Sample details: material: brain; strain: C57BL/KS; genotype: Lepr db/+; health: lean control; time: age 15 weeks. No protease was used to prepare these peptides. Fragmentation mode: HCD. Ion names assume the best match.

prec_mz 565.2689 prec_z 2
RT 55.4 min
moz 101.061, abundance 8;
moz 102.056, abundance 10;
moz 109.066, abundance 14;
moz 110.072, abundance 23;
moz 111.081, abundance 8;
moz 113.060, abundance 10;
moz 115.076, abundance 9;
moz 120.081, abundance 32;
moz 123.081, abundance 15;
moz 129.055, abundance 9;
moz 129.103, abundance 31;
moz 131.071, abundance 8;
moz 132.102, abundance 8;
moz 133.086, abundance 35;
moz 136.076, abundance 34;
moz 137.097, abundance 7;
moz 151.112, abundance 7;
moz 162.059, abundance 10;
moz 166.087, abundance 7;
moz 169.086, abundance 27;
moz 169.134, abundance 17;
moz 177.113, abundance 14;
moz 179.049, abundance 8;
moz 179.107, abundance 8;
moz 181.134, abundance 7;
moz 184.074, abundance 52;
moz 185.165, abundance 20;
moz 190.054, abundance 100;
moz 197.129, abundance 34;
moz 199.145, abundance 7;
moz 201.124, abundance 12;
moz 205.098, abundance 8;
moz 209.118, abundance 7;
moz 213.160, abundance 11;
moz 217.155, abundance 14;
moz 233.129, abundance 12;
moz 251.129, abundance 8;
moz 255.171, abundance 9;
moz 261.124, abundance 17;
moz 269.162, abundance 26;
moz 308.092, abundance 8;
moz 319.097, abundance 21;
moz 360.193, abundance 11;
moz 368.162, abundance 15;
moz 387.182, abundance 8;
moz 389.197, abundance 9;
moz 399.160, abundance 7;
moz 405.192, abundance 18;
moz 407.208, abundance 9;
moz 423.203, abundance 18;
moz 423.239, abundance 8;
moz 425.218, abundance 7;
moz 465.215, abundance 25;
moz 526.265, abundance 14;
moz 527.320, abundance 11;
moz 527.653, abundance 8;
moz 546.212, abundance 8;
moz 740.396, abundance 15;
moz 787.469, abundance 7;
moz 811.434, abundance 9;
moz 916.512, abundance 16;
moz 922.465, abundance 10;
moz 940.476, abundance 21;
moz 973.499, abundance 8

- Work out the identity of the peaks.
  y1 +L = 132.102, y2 +H = 269.162, y4 +EQ = 526.265, y6 +TL = 740.396, y7 +A = 811.434, y8 +E = 940.476, b1 +[Acetyl]-M[Oxidation] = 190.054, b2 +E = 319.097, y8-H2O = 922.465, a1 = 162.059, immonium E = 102.056, immonium H = 110.072

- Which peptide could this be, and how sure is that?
  [Acetyl]-M[Oxidation]EATLEQHL, 0.99

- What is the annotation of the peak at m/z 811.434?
  For m/z 811.434, the assignment is y7: the last 7 residues (ATLEQHL), charge 1+.

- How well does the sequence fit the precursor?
  With a calculated m/z of 565.2633, the error comes to +9.8 ppm.

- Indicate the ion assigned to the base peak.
  m/z 190.054 represents b1, namely the first residue (M), charge 1+.